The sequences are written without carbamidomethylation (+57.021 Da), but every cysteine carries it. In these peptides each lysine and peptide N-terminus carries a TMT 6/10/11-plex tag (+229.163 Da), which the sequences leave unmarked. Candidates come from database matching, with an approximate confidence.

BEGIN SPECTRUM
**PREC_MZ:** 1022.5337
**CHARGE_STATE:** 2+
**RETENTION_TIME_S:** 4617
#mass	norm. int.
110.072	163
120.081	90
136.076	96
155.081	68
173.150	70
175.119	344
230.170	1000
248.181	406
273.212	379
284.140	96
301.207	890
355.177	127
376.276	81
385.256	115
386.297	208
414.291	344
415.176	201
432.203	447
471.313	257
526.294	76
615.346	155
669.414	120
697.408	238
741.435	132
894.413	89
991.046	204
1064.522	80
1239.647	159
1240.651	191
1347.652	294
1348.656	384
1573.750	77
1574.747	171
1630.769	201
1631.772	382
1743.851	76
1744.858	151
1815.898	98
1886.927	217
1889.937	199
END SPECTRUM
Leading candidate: AIGPEPWAVAYVEPCR (99%)
Modified residues: only the fixed ones | Formula: C91[13C]4H143N22[15N]O25S | Calculated mass: 2043.0451 Da | Precursor mass error: +3.8 ppm | Matched intensity: 72% | Backbone bonds with an ion: 8 of 15 | Residues whose order the peaks leave open: P4-E5, P6-W7, A8-V9, A10-E13, P14-C15
Peaks accounted for: 136.076 [Imm-Y] | 155.081 [int(GP)] | 175.119 [y1] | 230.170 [whole tag] | 273.212 [a1] | 284.140 [int(PW)] | 301.207 [b1] | 355.177 [int(PWA)] | 386.297 [a2] | 414.291 [b2] | 415.176 [y3-NH3] | 432.203 [y3] | 471.313 [b3] | 669.414 [a5] | 697.408 [b5] | 894.413 [y7] | 1064.522 [y9] | 1347.652 [y11] | 1348.656 [y11+i] | 1573.750 [y13] | 1630.769 [y14] | 1631.772 [y14+i] | 1743.851 [y15] | 1744.858 [y15+i]

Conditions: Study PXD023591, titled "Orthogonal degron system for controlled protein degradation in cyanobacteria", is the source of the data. The sample comes from Synechococcus elongatus PCC 7942 = FACHB-805. Sample details: strain: PCC 7942; method: TMT labelling, nanoLC-MS/MS Q Exactive HF-X, HCD DDA; mixed conditions: uninduced, 2 h induced, 4 h induced degron system (3 replicates each). Cleaved with trypsin.